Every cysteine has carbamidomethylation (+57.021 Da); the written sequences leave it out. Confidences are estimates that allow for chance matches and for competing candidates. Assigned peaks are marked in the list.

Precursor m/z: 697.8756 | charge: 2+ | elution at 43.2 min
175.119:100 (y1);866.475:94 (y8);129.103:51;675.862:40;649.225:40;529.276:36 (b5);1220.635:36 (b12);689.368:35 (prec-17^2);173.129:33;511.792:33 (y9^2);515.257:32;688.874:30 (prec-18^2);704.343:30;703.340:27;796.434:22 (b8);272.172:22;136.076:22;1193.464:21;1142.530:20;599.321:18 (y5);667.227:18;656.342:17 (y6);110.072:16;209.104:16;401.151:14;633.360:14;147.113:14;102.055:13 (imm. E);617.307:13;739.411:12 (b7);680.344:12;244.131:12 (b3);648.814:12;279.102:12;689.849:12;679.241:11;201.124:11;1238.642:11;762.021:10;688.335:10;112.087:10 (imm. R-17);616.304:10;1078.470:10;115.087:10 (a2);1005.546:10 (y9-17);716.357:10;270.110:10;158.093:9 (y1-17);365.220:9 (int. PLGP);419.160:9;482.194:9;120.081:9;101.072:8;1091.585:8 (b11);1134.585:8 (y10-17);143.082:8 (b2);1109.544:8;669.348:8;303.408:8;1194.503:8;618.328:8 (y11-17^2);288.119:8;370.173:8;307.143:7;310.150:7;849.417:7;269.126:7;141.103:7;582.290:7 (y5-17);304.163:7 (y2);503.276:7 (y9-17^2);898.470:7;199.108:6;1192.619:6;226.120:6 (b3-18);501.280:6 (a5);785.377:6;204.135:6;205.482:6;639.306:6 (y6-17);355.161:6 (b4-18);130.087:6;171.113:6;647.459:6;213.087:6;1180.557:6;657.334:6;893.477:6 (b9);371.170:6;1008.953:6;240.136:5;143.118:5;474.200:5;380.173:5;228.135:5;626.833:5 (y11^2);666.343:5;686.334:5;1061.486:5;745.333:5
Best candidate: AATERPLGPPTER (very high, 99%)
Theoretical neutral mass: 1393.7314 Da
Precursor mass error: +3.8 ppm
Intensity explained: 42%
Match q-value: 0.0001

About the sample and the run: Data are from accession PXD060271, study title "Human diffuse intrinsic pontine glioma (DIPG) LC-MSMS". Taxon: Homo sapiens. The sample: material: cells; extract: anti-Flag immunoprecipitation. The proteins underwent trypsin digestion. The instrument in this experiment was Q Exactive HF; ions were fragmented by HCD.